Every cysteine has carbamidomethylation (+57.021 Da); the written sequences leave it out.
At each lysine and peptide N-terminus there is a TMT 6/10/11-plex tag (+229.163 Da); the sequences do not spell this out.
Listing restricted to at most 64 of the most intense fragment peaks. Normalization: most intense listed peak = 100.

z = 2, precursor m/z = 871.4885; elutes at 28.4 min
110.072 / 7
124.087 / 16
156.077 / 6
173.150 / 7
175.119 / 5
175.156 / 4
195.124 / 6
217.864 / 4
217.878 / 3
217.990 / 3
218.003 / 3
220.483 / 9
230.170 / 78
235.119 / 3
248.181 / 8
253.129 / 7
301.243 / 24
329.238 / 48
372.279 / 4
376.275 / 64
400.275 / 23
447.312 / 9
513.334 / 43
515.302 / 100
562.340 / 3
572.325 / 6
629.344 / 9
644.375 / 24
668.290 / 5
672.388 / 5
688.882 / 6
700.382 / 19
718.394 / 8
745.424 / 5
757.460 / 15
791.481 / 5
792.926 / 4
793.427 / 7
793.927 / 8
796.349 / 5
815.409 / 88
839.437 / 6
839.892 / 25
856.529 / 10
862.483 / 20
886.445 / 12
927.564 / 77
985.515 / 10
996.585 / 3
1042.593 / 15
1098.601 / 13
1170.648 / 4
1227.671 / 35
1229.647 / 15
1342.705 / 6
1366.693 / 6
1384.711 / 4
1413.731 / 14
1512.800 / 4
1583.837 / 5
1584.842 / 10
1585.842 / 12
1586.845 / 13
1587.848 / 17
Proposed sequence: VADGGAN[Deamidated]AVLMHK
Confidence in the match: confident, 99%
Modified residues: deamidation on N7
Precursor error: +1.5 ppm
From protein: 2-amino-3,7-dideoxy-D-threo-hept-6-ulosonate synthase (DQK91_05055, A0A6P1ZNY8)
Location: 47-59
Taxon: Oceanidesulfovibrio marinus
Order not fixed by the main ion series: none
What each peak is:
b3	515.30
b7	815.41
cleaved tag	230.17
y6	927.56
y1	376.28
b1	329.24
y2	513.33
y10	1227.67
a1	301.24
y3	644.38
b2	400.28
precursor-H2O²⁺	862.48
b6	700.38
y7	1042.59
y4	757.46
b11	1229.65
y12	1413.73
b10	1098.60
b8	886.45
b9	985.52
y5	856.53
b5	629.34
imm H	110.07
b12	1366.69
y11	1342.71
b4	572.33
a6	672.39
y9	1170.65
a2	372.28

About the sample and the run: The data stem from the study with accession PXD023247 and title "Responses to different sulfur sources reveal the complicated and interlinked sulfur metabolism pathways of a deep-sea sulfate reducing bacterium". The analysed material came from Oceanidesulfovibrio marinus. Recorded for this sample: run type: fraction series; strain: CS1; material: cells. Protein cleavage by trypsin. Acquired on Q Exactive Plus with HCD.